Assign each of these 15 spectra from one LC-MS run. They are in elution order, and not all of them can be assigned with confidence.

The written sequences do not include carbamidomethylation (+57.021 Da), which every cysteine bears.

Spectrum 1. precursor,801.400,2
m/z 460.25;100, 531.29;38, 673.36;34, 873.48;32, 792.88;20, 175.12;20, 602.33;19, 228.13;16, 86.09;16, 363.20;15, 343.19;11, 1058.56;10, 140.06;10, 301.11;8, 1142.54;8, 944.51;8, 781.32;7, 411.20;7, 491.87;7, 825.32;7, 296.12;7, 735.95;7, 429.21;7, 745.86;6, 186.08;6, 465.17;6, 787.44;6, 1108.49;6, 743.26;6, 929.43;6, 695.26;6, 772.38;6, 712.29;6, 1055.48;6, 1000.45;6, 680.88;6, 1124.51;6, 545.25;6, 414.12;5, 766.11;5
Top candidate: INNSDNASIAAAPSTR
Posterior probability: 99%
Also possible: nothing close
Calculated mass: 1600.7805 Da; Protein: ABC-type dipeptide/oligopeptide/nickel transport system, substrate binding protein (dppA, I3R7C1); Protein positions: 288-303
Peak identities: 175.12 -> y1 | 363.20 -> y3 | 460.25 -> y4 | 531.29 -> y5 | 602.33 -> y6 | 673.36 -> y7 | 873.48 -> y9 | 944.51 -> y10 | 1058.56 -> y11 | 228.13 -> b2 | 429.21 -> b4 | 929.43 -> b9 | 1000.45 -> b10 | 1142.54 -> b12 | 411.20 -> b4-H2O | 712.29 -> b7-NH3 | 792.88 -> p-NH3++

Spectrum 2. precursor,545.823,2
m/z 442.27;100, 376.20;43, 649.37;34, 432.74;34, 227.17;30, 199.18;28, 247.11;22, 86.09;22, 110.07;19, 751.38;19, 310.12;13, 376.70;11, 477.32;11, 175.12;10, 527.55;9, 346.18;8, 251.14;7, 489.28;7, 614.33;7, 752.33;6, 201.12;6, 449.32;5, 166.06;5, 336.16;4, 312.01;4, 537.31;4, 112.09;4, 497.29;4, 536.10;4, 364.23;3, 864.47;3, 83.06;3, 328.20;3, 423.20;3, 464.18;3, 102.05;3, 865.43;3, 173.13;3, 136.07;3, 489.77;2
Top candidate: LIIHGDPGIR
Posterior probability: 99%
Also possible: nothing close
Calculated mass: 1089.6295 Da; Protein: Uncharacterized protein (HFX_0661, I3R2C5); Protein positions: 4-13
Peak identities: 175.12 -> y1 | 442.27 -> y4 | 614.33 -> y6 | 751.38 -> y7 | 376.20 -> y7++ | 864.47 -> y8 | 432.74 -> y8++ | 489.28 -> y9++ | 227.17 -> b2 | 477.32 -> b4 | 649.37 -> b6 | 199.18 -> a2 | 449.32 -> a4 | 537.31 -> p-NH3++ | 423.20 -> int(IHGD) | 86.09 -> imm. L/I | 110.07 -> imm. H | 112.09 -> imm. R-NH3

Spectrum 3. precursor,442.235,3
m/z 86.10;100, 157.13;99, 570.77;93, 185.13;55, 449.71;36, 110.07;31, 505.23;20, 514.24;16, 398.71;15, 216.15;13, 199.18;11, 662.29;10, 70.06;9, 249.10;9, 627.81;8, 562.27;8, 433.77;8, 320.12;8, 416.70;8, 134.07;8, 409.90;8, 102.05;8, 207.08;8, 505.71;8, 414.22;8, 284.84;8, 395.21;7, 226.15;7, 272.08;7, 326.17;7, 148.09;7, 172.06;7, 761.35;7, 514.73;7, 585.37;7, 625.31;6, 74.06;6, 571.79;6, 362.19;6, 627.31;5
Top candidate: AIIEHVDDAWR
Posterior probability: 90%
Also possible: nothing close
Calculated mass: 1323.6571 Da; Protein: Alpha/beta hydrolase (mhpC, I3R7I6); Protein positions: 292-302
Peak identities: 662.29 -> y5 | 761.35 -> y6 | 449.71 -> y7++ | 514.24 -> y8++ | 570.77 -> y9++ | 627.31 -> y10++ | 185.13 -> b2 | 505.23 -> y8-H2O++ | 505.71 -> y8-NH3++ | 562.27 -> y9-NH3++ | 157.13 -> a2 | 86.10 -> imm. L/I | 110.07 -> imm. H

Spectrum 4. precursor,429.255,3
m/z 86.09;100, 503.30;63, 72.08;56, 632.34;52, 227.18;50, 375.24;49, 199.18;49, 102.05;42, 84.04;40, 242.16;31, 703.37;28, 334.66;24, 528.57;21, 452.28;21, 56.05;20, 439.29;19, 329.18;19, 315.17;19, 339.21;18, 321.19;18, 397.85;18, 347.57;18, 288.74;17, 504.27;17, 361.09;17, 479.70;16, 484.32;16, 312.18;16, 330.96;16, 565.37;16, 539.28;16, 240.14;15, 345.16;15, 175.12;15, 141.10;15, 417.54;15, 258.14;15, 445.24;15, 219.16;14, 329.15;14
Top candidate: ILLGSVAEQTVR
Posterior probability: 99%
Also possible: nothing close
Calculated mass: 1284.7402 Da; Protein: Stress response protein (usp, I3RBA8); Protein positions: 265-276
Peak identities: 175.12 -> y1 | 375.24 -> y3 | 503.30 -> y4 | 632.34 -> y5 | 703.37 -> y6 | 445.24 -> y8++ | 227.18 -> b2 | 484.32 -> b5 | 565.37 -> b6-H2O | 199.18 -> a2 | 315.17 -> int(GSVA) | 329.15 -> int(AEQ) | 329.18 -> int(QTV) | 72.08 -> imm. V | 84.04 -> imm. E-H2O | 86.09 -> imm. L/I | 102.05 -> imm. E

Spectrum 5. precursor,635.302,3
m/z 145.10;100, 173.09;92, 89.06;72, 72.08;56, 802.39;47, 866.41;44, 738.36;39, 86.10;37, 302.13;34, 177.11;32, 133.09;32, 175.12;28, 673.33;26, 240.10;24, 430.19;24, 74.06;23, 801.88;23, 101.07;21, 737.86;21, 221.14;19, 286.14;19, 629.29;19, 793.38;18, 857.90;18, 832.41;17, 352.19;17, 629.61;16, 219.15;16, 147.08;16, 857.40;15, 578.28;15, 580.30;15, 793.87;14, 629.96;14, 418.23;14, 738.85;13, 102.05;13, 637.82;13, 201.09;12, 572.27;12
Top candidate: TAEQEADDIVEEAEAKR
Posterior probability: 99%
Also possible: nothing close
Calculated mass: 1902.8807 Da; Protein: ATP synthase subunit H (atpH, I3R1C5); Protein positions: 12-28
Peak identities: 175.12 -> y1 | 352.19 -> y6++ | 832.41 -> y7 | 580.30 -> y10++ | 637.82 -> y11++ | 673.33 -> y12++ | 737.86 -> y13++ | 801.88 -> y14++ | 866.41 -> y15++ | 173.09 -> b2 | 302.13 -> b3 | 430.19 -> b4 | 793.38 -> y14-NH3++ | 857.40 -> y15-H2O++ | 857.90 -> y15-NH3++ | 74.06 -> a1 | 145.10 -> a2 | 629.29 -> p-H2O+++ | 629.61 -> p-NH3+++ | 201.09 -> int(AE) | 72.08 -> imm. V | 86.10 -> imm. L/I

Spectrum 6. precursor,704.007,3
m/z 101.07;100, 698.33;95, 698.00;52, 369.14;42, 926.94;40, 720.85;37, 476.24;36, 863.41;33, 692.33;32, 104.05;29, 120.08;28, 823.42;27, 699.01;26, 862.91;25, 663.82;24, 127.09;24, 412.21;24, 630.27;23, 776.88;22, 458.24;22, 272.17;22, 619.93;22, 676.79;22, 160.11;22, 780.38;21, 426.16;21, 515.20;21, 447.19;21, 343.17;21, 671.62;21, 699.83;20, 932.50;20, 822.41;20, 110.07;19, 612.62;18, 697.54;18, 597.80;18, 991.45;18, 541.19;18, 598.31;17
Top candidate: QEQGDLNMMLQGGHGEIPR
Posterior probability: 90%
Also possible: nothing close
Calculated mass: 2108.9732 Da; Protein: 2-oxoglutarate synthase subunit KorA (korA, I3R2X3); Protein positions: 312-330
Peak identities: 272.17 -> y2 | 822.41 -> y8 | 597.80 -> y11++ | 776.88 -> y14++ | 862.91 -> y16++ | 926.94 -> y17++ | 991.45 -> y18++ | 369.14 -> b3-NH3 | 426.16 -> b4-NH3 | 541.19 -> b5-NH3 | 101.07 -> a1 | 698.00 -> p-H2O+++ | 698.33 -> p-NH3+++ | 104.05 -> imm. M | 110.07 -> imm. H | 863.41 -> y16++ 13C

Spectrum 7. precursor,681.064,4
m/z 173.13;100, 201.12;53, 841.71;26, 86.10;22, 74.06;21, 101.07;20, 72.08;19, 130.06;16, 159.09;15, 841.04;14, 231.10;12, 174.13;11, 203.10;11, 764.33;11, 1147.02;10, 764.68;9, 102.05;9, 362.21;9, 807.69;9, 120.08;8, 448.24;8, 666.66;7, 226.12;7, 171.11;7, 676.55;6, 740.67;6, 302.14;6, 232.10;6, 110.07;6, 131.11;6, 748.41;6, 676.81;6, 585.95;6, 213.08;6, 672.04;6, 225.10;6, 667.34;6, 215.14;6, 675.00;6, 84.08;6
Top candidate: TVTEADFMMHSALSGDWTELHTNK
Posterior probability: 60%
Also possible: nothing close
Peak identities: 74.06 -> y1++ | 362.21 -> y3 | 740.67 -> y19+++ | 841.04 -> y22+++ | 201.12 -> b2 | 764.33 -> b7 | 173.13 -> a2 | 676.81 -> p-NH3++++ | 225.10 -> int(HS) | 231.10 -> int(TE) | 72.08 -> imm. V | 84.08 -> imm. K-NH3 | 86.10 -> imm. L/I | 102.05 -> imm. E | 120.08 -> imm. F | 159.09 -> imm. W | 174.13 -> a2 13C

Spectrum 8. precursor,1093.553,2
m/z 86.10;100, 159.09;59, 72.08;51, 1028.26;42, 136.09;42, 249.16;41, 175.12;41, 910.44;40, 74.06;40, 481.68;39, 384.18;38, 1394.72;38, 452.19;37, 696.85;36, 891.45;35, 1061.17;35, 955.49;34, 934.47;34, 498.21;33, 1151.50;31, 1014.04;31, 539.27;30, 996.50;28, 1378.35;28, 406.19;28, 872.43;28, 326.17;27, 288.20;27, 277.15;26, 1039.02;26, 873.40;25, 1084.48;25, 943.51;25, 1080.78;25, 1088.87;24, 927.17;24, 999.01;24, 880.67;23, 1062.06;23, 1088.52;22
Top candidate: YIEGETVADVLDHEEVVLR
Posterior probability: 90%
Also possible: nothing close
Calculated mass: 2185.0903 Da; Protein: Acetyl transferase (hat-1, I3R862); Protein positions: 108-126
Peak identities: 175.12 -> y1 | 288.20 -> y2 | 996.50 -> y8 | 1394.72 -> y12 | 955.49 -> y17++ | 277.15 -> b2 | 406.19 -> b3 | 249.16 -> a2 | 72.08 -> imm. V | 74.06 -> imm. T | 86.10 -> imm. L/I

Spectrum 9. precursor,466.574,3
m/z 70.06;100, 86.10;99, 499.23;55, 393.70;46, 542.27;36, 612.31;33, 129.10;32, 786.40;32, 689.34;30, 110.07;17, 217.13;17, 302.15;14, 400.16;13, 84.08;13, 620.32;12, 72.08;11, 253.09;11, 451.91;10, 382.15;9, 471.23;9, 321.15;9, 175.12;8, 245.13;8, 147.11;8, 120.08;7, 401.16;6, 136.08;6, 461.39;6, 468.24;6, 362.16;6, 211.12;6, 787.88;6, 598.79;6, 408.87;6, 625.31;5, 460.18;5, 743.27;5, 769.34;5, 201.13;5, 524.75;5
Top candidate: HDFVIPFGFYR
Posterior probability: 99%
Also possible: nothing close
Calculated mass: 1396.6928 Da; Protein: Methyltransferase domain-containing protein (C439_06805, M0J3F6); Protein positions: 191-201
Peak identities: 175.12 -> y1 | 542.27 -> y4 | 689.34 -> y5 | 786.40 -> y6 | 393.70 -> y6++ | 253.09 -> b2 | 400.16 -> b3 | 499.23 -> b4 | 612.31 -> b5 | 321.15 -> y2-NH3 | 382.15 -> b3-H2O | 217.13 -> int(PF-CO) | 245.13 -> int(PF) | 302.15 -> int(PFG) | 70.06 -> imm. P | 72.08 -> imm. V | 86.10 -> imm. L/I | 110.07 -> imm. H | 120.08 -> imm. F | 136.08 -> imm. Y

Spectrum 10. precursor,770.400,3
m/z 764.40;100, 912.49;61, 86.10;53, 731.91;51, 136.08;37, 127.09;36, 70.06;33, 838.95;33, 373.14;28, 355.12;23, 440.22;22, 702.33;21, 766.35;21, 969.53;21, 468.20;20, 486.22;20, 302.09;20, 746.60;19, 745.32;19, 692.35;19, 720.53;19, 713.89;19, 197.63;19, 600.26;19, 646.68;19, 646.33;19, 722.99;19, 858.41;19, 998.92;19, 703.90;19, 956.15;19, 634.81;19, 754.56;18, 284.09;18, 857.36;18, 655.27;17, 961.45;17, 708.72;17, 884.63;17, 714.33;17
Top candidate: EGDALFDVGHELRPSDLGLLR
Posterior probability: 90%
Also possible: nothing close
Calculated mass: 2308.1812 Da; Protein: Molybdenum cofactor biosynthesis protein MoaA (moeA2, I3R6Z1); Protein positions: 148-168
Peak identities: 731.91 -> y13++ | 838.95 -> y15++ | 912.49 -> y16++ | 302.09 -> b3 | 373.14 -> b4 | 486.22 -> b5 | 284.09 -> b3-H2O | 355.12 -> b4-H2O | 764.40 -> p-H2O+++ | 70.06 -> imm. P | 86.10 -> imm. L/I

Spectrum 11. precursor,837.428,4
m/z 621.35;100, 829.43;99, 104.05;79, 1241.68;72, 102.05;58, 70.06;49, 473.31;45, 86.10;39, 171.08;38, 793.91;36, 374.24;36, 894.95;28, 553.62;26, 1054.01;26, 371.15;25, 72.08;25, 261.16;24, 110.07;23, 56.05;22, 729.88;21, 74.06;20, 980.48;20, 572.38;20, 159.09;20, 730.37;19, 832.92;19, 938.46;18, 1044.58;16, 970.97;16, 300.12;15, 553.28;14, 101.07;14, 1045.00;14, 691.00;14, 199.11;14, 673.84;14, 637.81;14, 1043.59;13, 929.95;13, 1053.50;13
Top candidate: IDVHYNPGHIQAIQAMSTEPTGDWLVVLNK
Posterior probability: 90%
Also possible: nothing close
Calculated mass: 3345.6816 Da; Protein: Nitrous-oxide reductase (nosZ, I3R9L6); Protein positions: 457-486
Peak identities: 74.06 -> y1++ | 261.16 -> y2 | 374.24 -> y3 | 473.31 -> y4 | 572.38 -> y5 | 1043.59 -> y9 | 1241.68 -> y11 | 621.35 -> y11++ | 637.81 -> b11++ | 729.88 -> b13++ | 793.91 -> b14++ | 829.43 -> b15++ | 553.28 -> b15+++ | 894.95 -> b16++ | 938.46 -> b17++ | 1053.50 -> b19++ | 929.95 -> b17-NH3++ | 980.48 -> b18-NH3++ | 1045.00 -> b19-NH3++ | 832.92 -> p-H2O++++ | 199.11 -> int(PT) | 371.15 -> int(PTGD) | 70.06 -> imm. P | 72.08 -> imm. V | 86.10 -> imm. L/I | 102.05 -> imm. E | 104.05 -> imm. M | 110.07 -> imm. H | 159.09 -> imm. W | 1044.58 -> y9 13C | 1054.01 -> b19++ 13C

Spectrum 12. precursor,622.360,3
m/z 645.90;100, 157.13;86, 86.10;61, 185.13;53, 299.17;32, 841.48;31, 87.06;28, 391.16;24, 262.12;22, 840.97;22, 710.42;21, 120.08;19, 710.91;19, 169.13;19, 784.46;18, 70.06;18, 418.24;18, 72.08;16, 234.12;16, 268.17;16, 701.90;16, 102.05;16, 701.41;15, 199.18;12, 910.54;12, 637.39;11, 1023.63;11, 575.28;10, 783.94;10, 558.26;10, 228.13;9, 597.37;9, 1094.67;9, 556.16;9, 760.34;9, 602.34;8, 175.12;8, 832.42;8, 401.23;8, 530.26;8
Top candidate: ALNFEPVALGTHLTILR
Posterior probability: 99%
Also possible: nothing close
Calculated mass: 1864.0571 Da; Protein: Acetyl transferase (hat-1, I3R862); Protein positions: 35-51
Peak identities: 175.12 -> y1 | 910.54 -> y8 | 1023.63 -> y9 | 1094.67 -> y10 | 597.37 -> y11++ | 645.90 -> y12++ | 710.42 -> y13++ | 783.94 -> y14++ | 840.97 -> y15++ | 185.13 -> b2 | 299.17 -> b3 | 575.28 -> b5 | 637.39 -> y12-NH3++ | 701.41 -> y13-H2O++ | 701.90 -> y13-NH3++ | 558.26 -> b5-NH3 | 157.13 -> a2 | 228.13 -> int(LN) | 234.12 -> int(NF-CO) | 262.12 -> int(NF) | 391.16 -> int(NFE) | 70.06 -> imm. P | 72.08 -> imm. V | 86.10 -> imm. L/I | 87.06 -> imm. N | 102.05 -> imm. E | 120.08 -> imm. F | 841.48 -> y15++ 13C

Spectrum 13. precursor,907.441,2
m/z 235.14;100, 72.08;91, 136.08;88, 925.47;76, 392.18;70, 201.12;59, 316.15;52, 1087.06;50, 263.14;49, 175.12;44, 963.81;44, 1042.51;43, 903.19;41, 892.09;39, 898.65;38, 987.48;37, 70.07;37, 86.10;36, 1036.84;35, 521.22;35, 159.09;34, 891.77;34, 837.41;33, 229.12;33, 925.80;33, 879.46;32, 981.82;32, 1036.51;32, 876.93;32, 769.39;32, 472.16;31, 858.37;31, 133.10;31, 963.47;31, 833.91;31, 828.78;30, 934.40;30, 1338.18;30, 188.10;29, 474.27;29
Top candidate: VESVDELYEYIAEVR
Posterior probability: 90%
Also possible: nothing close
Calculated mass: 1812.8782 Da; Protein: Electron transfer flavoprotein alpha/beta-subunit (fixA, I3R5W3); Protein positions: 245-259
Peak identities: 175.12 -> y1 | 474.27 -> y4 | 879.46 -> y7 | 1042.51 -> y8 | 229.12 -> b2 | 316.15 -> b3 | 201.12 -> a2 | 521.22 -> int(DELY) | 72.08 -> imm. V | 86.10 -> imm. L/I | 136.08 -> imm. Y

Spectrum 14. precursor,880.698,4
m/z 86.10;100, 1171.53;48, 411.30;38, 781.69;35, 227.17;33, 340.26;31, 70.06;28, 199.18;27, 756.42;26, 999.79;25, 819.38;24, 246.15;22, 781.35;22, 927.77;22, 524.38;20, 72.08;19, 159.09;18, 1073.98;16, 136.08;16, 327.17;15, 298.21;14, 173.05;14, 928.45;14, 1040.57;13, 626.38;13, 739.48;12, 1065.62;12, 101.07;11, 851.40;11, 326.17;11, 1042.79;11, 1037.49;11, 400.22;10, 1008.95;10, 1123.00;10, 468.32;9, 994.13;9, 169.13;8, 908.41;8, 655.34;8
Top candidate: LLLAIGGTPTQLPVENSDADGIHHFWTFQDAR
Posterior probability: 90%
Also possible: nothing close
Calculated mass: 3518.7583 Da; Protein: Ferredoxin:NAD+ oxidoreductase (hcaD, I3R731); Protein positions: 103-134
Peak identities: 246.15 -> y2 | 908.41 -> y15++ | 1008.95 -> y17++ | 1123.00 -> y19++ | 1171.53 -> y20++ | 781.35 -> y20+++ | 927.77 -> y24+++ | 227.17 -> b2 | 340.26 -> b3 | 411.30 -> b4 | 524.38 -> b5 | 739.48 -> b8 | 1065.62 -> b11 | 199.18 -> a2 | 298.21 -> int(LLA) | 326.17 -> int(PVE) | 70.06 -> imm. P | 72.08 -> imm. V | 86.10 -> imm. L/I | 101.07 -> imm. Q | 159.09 -> imm. W

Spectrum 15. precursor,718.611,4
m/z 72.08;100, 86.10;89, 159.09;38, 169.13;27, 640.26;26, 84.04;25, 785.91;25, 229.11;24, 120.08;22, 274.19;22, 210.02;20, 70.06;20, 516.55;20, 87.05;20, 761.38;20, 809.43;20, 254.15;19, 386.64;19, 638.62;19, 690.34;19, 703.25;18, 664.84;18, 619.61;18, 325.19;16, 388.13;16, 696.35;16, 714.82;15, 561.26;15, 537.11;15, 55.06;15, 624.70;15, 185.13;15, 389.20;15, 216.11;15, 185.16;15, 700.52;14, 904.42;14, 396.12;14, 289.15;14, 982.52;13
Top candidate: NGDIDAAFVVGGWPVGAIEELAATEDVR
Posterior probability: 60%
Also possible: nothing close
Peak identities: 274.19 -> y2 | 690.34 -> y6 | 761.38 -> y7 | 640.26 -> b7-NH3 | 87.05 -> a1 | 185.13 -> int(AI) | 254.15 -> int(PVG) | 325.19 -> int(PVGA) | 70.06 -> imm. P | 72.08 -> imm. V | 86.10 -> imm. L/I | 120.08 -> imm. F | 159.09 -> imm. W

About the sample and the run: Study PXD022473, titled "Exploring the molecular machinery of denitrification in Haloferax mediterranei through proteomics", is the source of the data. The sample was sourced from Haloferax mediterranei ATCC 33500. Recorded for this sample: strain: R-4 (ATCC 33500); material: membrane fraction (detergent micelles); genotype: wild type; treatment: anaerobic with 50 mM nitrate (denitrifying); time: 6 days anaerobic incubation; medium: 20% salt water with 0.5% yeast extract; extract: Triton X-100 solubilised membrane proteins; method: reversed-phase peptide LC, positive ESI QTOF, Auto MS/MS. Proteolysis: trypsin. Fragmentation used: CID.